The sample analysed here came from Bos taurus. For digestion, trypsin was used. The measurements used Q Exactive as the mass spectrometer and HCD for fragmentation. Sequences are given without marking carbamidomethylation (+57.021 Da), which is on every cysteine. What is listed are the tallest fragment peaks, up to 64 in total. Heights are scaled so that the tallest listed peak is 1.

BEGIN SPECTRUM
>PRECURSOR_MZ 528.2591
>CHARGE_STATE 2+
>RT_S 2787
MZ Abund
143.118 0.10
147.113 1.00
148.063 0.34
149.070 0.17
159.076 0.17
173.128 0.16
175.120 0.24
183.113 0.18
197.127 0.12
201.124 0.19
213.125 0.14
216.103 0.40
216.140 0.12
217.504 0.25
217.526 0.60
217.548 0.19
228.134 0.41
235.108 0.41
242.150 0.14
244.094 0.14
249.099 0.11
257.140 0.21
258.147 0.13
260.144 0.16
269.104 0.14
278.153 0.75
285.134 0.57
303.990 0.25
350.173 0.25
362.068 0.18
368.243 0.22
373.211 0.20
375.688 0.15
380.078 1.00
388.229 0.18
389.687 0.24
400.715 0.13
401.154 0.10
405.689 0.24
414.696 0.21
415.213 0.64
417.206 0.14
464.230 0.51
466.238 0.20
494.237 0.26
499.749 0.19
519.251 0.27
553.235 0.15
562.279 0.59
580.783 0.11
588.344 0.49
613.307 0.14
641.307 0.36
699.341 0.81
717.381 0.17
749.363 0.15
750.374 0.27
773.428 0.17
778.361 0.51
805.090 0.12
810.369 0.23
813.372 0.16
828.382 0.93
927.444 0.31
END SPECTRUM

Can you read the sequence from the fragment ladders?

Precursor (2+) at m/z 528.2591: neutral mass 1054.504 Da.

Reading the y ions from the C-terminus, with water plus a proton (19.018) as the start:
y1 147.113: +128.095 = K
y2 278.153: +131.040 = M
y3 415.213: +137.060 = H
y4 562.279: +147.066 = F
y5 699.341: +137.062 = H
y6 828.382: +129.041 = E
y7 927.444: +99.062 = V
Spacing between the final y ion and MH+: 128.07 = tentatively Q, or A + G, order unknown

In the b series, reading runs from the N-terminus and begins at a proton (1.007):
b 228.134: +227.127 = tentatively A + R, or L/I + N, or Q + V, order unknown
b 494.237: +266.103 = tentatively E + H, order unknown
b 641.307: +147.070 = F
b 778.361: +137.054 = H
Step from the last b ion to MH+ less water: 259.14 = tentatively K + M, order unknown

Sequence with mass gaps: <gap 128.07>VEHFHMK.

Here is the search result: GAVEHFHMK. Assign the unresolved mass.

The gap of 128.07 is GA, calculated 128.059.
The whole peptide comes to 1054.502 Da, against 1054.504 measured.

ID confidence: secure, 99%
Identified fragments:
y(1): 147.113
y(6): 828.382
y(5): 699.341
y(2): 278.153
y(3): 415.213
y(4): 562.279
int. HF: 285.134
b(7): 778.361
y(7)++: 464.230
b(3): 228.134
b(6): 641.307
y(7): 927.444
parent-H2O++: 519.251
a(7): 750.374
b(5): 494.237
y(5)++: 350.173
y(6)-H2O++: 405.689
b(7)++: 389.687
y(6)-H2O: 810.369
int. HF-CO: 257.140
y(6)++: 414.696
a(5): 466.238
y(8)++: 499.749
y(2)-H2O: 260.144
int. HFHM: 553.235
a(6): 613.307